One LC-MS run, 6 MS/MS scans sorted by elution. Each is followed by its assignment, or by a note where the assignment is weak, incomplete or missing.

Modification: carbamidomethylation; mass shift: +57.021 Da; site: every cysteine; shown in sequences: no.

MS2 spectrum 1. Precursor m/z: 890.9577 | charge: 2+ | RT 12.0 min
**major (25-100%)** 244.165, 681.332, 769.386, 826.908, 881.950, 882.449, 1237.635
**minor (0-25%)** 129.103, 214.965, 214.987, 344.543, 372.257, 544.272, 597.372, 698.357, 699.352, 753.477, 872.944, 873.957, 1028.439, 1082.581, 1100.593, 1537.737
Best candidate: KDNSVHW[Dioxidation]ERPQKPK
Confidence in the match: 0.90
Lower-ranked matches: none
Chemical formula: C77H121N25O24; Share of listed intensity explained: 86%; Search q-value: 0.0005; Protein's organism: Homo sapiens; Neutral mass: 1779.901 Da; Residues whose order the peaks leave open: D2-V5, W7-E8, P10-Q11, P13-K14
Assignments: {"y1-H2O": 129.10, "y2": 244.17, "y3": 372.26, "b5": 544.27, "y5": 597.37, "b6": 681.33, "y6": 753.48, "b12 2+": 769.39, "y13 2+": 826.91, "precursor-H2O 2+": 881.95, "precursor-NH3 2+": 882.45, "b8": 1028.44, "y8-H2O": 1082.58, "y8": 1100.59, "y9": 1237.64, "b12": 1537.74}

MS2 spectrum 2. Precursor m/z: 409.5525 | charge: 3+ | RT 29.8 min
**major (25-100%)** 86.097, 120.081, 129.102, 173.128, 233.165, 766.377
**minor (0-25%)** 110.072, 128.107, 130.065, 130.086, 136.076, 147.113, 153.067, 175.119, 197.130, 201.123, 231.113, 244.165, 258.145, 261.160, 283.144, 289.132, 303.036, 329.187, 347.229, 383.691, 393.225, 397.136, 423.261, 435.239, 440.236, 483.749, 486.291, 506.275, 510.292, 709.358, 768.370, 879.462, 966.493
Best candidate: LFSEPYKTNK
Confidence in the match: 0.45
Lower-ranked matches: none
Neutral mass: 1225.636 Da
Assignments: {"imm L/I": 86.10, "imm F": 120.08, "y1-H2O": 129.10, "y1-NH3": 130.09, "imm Y": 136.08, "y1": 147.11, "a2": 233.17, "b2": 261.16, "y7 2+": 440.24, "b8 2+": 483.75, "y7": 879.46, "b8": 966.49}

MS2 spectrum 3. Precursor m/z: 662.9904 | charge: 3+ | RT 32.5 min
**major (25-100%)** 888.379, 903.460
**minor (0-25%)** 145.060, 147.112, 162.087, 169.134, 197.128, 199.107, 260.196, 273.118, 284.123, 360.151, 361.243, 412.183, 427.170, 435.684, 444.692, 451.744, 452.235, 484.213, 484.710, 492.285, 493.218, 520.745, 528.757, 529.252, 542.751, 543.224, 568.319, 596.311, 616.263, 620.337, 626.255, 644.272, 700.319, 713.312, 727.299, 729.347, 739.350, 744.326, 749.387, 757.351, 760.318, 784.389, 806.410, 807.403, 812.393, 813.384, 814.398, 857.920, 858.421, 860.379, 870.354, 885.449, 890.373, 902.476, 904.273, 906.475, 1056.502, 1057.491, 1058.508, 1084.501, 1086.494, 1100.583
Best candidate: SGQSEDRQPVPGQ[Deamidated]QMTLK
Confidence in the match: 0.85
Lower-ranked matches: SGQSEDRQPVPGQQ[Deamidated]MTLK (confidence 0.10)
These differ only in where the modification sits.
Chemical formula: C81H135N25O31S; Share of listed intensity explained: 75%; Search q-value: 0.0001; Protein's organism: Homo sapiens; Neutral mass: 1985.949 Da; Residues whose order the peaks leave open: S1-G2, E5-R7
Assignments for the first candidate: {"b2": 145.06, "y1": 147.11, "int PV-CO": 169.13, "int PV": 197.13, "y2": 260.20, "b3": 273.12, "int PGQ[Deamidated]": 284.12, "b4": 360.15, "y3": 361.24, "int PGQ[Deamidated]Q": 412.18, "b8-H2O 2+": 435.68, "b8 2+": 444.69, "y8 2+": 452.24, "b9-H2O 2+": 484.21, "b9-NH3 2+": 484.71, "y4": 492.29, "b9 2+": 493.22, "b10 2+": 542.75, "int PGQ[Deamidated]QM": 543.22, "y5": 620.34, "int PGQ[Deamidated]QMT": 644.27, "y6": 749.39, "b7": 760.32, "y7": 806.41, "y14 2+": 814.40, "y15 2+": 857.92, "y15 2+ isotope": 858.42, "a8": 860.38, "b8-H2O": 870.35, "y8-H2O": 885.45, "b8": 888.38, "y8": 903.46, "a10": 1056.50, "b10": 1084.50}

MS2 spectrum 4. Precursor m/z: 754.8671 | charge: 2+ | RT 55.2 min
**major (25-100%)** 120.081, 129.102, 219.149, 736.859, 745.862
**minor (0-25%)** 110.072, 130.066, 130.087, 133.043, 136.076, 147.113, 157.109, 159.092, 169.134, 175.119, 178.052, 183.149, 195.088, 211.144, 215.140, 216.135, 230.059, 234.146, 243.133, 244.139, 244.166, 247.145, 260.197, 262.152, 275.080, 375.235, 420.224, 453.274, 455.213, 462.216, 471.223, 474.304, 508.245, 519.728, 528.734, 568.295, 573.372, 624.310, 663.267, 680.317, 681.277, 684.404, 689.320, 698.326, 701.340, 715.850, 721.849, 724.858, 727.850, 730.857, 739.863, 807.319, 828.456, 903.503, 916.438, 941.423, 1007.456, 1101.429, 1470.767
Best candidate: no reliable match
Neutral mass: 1507.720 Da

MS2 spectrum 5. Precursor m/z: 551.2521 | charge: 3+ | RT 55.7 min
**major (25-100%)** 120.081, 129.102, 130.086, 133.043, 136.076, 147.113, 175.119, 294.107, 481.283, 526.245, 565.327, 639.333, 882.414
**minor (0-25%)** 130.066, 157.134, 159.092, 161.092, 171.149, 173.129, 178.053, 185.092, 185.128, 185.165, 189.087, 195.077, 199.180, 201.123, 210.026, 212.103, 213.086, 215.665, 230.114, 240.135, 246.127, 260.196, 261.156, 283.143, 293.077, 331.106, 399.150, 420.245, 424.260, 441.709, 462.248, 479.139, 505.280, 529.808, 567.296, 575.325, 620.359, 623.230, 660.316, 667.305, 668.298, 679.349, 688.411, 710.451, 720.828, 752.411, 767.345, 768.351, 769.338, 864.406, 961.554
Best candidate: NPDADEKPW[Dioxidation]CFIK
Confidence in the match: 0.90
Lower-ranked matches: none
Chemical formula: C73H106N18O24S; Share of listed intensity explained: 35%; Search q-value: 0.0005; Protein's organism: Homo sapiens; Neutral mass: 1650.734 Da; Residues whose order the peaks leave open: N1-P2, D3-K7, P8-W9, C10-F11
Assignments: {"imm F": 120.08, "y1-H2O": 129.10, "y1-NH3": 130.09, "imm C(cam)": 133.04, "y1": 147.11, "imm W": 159.09, "b2-NH3": 195.08, "b2": 212.10, "y2": 260.20, "int PDAD": 399.15, "y6 2+": 441.71, "y4": 567.30, "int PW[Dioxidation]CF": 623.23, "y11 2+": 720.83, "y6": 882.41}

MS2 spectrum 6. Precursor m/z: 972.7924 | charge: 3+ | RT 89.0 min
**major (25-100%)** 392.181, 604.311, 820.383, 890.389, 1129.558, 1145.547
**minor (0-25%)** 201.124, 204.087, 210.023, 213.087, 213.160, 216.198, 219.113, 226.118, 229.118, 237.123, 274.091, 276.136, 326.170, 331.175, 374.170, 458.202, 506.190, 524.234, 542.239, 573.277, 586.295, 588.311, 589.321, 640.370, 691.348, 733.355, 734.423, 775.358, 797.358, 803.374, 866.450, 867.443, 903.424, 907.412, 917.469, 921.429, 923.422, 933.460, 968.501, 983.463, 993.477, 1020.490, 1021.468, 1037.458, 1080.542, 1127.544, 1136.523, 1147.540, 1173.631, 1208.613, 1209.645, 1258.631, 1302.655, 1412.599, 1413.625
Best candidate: EVYMPSSIFQDDFVIPDISEPGTW[Oxidation]K
Confidence in the match: 0.30
Lower-ranked matches: EVYMPSSIFQDDFVIPDISEP[Oxidation]GTWK (confidence 0.10)
These differ only in where the modification sits.
Neutral mass: 2915.355 Da
Assignments for the first candidate: {"a2": 201.12, "int PD": 213.09, "int VI": 213.16, "b2": 229.12, "int FQ": 276.14, "int IPD": 326.17, "y2-H2O": 331.18, "b3-H2O": 374.17, "b3": 392.18, "int PGTW[Oxidation]": 458.20, "int FQDD": 506.19, "y10 2+": 573.28, "y5-H2O": 586.30, "y5": 604.31, "y6": 733.36, "y7": 820.38, "y16-NH3 2+": 923.42, "y8": 933.46, "y10-H2O": 1127.54, "y10": 1145.55, "y11": 1258.63, "b12": 1412.60}

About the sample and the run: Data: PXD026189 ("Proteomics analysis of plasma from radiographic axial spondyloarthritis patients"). The sample was prepared from Homo sapiens. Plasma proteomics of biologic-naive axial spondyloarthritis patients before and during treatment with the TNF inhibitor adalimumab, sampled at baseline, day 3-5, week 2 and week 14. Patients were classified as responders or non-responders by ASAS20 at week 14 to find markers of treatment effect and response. Plasma depleted of six abundant proteins (Hu6 affinity cartridge), short SDS-PAGE migration, single band excised, trypsin digestion, label-free LC-MS/MS on Q Exactive HF. Sample details: material: depleted plasma; time: baseline; treatment: none (pre-treatment); clinical group: axial spondyloarthritis, responder. The protease used was trypsin. The experiment used Q Exactive HF as its mass spectrometer.